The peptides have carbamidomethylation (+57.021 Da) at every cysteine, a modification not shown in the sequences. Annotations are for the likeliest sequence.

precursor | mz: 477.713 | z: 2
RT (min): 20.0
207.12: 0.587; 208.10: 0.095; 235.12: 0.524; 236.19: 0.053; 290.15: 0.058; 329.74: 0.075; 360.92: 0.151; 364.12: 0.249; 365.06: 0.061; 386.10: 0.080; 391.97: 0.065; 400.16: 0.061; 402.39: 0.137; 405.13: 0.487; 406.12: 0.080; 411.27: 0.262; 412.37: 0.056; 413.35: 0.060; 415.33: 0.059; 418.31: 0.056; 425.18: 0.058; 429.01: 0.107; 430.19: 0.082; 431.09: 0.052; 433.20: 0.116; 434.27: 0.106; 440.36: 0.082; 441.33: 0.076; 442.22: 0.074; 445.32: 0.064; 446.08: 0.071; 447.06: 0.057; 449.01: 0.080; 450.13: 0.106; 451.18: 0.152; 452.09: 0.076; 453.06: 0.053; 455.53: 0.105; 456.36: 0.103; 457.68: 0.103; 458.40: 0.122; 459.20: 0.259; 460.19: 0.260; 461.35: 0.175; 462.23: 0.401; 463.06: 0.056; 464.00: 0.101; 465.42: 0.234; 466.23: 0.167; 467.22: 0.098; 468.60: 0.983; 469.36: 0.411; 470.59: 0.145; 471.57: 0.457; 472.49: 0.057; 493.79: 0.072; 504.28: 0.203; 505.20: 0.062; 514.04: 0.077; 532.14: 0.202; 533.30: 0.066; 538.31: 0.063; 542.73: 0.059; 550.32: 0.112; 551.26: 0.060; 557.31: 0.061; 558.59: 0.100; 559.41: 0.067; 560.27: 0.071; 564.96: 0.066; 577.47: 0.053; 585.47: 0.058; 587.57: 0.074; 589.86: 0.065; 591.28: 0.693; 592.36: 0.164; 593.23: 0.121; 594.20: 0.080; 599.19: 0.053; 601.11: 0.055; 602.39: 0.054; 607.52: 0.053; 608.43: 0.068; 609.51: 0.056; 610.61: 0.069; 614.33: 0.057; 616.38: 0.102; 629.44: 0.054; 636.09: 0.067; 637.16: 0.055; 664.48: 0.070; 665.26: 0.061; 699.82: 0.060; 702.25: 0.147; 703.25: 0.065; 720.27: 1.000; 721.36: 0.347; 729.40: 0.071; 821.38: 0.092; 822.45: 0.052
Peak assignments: 290.15 -> y2+ +RD, 405.13 -> y3+ +D, 504.28 -> y4+ +V, 591.28 -> y5+ +S, 720.27 -> y6+ +E, 235.12 -> b2+ +SF, 364.12 -> b3+ +E, 451.18 -> b4+ +S, 550.32 -> b5+ +V, 821.38 -> b7+ +DR, 433.20 -> b4-H2O+, 207.12 -> a2+, 468.60 -> p-H2O++, 365.06 -> b3+ isotope, 406.12 -> y3+ isotope, 505.20 -> y4+ isotope, 592.36 -> y5+ isotope, 721.36 -> y6+ isotope, 822.45 -> b7+ isotope
Candidate sequences:
1) SFESVDRD	99%
Molecular formula: C39H59N11O17; Theoretical neutral mass: 953.4090 Da

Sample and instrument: Recorded for this sample: run type: standard; material: synthetic tryptic peptide pool. The spectra come from Orbitrap Fusion ETD, and fragmentation was by CID. Fragment m/z values are accurate only to about 0.5. Source: synthetic peptides.